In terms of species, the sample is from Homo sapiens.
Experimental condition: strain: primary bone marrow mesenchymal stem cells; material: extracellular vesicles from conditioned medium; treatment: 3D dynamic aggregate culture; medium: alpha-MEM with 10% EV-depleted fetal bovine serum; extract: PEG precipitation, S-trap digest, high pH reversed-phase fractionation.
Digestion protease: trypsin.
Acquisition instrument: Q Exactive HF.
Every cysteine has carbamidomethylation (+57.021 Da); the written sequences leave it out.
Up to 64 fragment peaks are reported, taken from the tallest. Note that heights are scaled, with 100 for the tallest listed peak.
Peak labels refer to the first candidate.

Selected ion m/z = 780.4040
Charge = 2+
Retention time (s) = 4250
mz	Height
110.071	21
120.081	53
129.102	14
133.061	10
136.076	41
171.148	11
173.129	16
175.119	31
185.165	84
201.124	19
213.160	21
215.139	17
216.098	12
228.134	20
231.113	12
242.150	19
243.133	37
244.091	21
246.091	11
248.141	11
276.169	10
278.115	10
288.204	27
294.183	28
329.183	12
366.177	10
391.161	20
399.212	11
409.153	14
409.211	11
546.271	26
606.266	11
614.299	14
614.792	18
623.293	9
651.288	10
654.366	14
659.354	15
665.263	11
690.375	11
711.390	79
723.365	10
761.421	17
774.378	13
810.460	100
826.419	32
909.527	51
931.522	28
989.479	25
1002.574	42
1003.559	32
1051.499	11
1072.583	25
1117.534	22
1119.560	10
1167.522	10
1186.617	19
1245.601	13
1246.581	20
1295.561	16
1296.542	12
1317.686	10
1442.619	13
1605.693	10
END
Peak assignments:
y1+ +R	175.119
y3+ +SH	399.212
y6+ +GVV	654.366
y7+ +G	711.390
y8+ +V	810.460
y9+ +V	909.527
y10+ +Y	1072.583
y11+ +N	1186.617
y12+ +M	1317.686
b2+ +LE	243.133
b5+ +MNY	651.288
a2+	215.139
int(MNY)	409.153
imm. H	110.071
imm. Y	136.076
Peptide: LEMNYVVGGVVSHR (near certain)
Modified residues: none
Chemical formula: C68H110N20O20S
Monoisotopic mass: 1558.7926 Da
Mass error: +0.5 ppm
Intensity explained: 34%
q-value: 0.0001
Taxon: Homo sapiens
Measured neutral mass: 1558.793 Da
Order not fixed by the main ion series: L1-E2, G9-V11, S12-H13